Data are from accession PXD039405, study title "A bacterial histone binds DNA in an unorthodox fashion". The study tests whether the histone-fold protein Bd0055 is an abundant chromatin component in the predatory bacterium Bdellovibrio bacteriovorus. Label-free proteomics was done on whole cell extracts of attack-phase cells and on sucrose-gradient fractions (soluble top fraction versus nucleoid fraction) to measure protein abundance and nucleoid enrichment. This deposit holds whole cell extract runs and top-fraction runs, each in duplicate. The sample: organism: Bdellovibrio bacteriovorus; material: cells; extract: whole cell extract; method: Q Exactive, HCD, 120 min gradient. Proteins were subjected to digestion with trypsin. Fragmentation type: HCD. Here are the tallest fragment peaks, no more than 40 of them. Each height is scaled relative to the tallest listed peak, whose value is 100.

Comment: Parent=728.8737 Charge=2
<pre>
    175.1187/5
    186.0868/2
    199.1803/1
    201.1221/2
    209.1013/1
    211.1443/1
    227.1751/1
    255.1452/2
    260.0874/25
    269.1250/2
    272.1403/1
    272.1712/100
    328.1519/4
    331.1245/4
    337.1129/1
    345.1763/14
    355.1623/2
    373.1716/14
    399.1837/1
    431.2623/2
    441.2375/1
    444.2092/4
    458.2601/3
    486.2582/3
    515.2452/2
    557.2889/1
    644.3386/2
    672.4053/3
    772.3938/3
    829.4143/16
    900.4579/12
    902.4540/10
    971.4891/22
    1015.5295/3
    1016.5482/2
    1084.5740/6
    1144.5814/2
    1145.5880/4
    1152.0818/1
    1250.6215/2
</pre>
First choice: SGDIIAAGGATGVDPR
Reliability: high
Not ruled out: none
Formula: C60H101N19O23; Mass error: +0.7 ppm; Matched intensity: 74%; Cleavages seen: 9 of 15; Protein: Uncharacterized protein (Bd2530, Q6MK80); Protein's organism: Bdellovibrio bacteriovorus
Peak labels: 175.1187 = y1; 186.0868 = int(AGG); 199.1803 = int(II-CO); 227.1751 = int(II); 255.1452 = y2-NH3; 260.0874 = b3; 272.1712 = y2; 345.1763 = a4; 355.1623 = b4-H2O; 373.1716 = b4; 458.2601 = a5; 486.2582 = b5; 557.2889 = b6; 644.3386 = y6; 772.3938 = y8; 829.4143 = y9; 900.4579 = y10; 1084.5740 = y12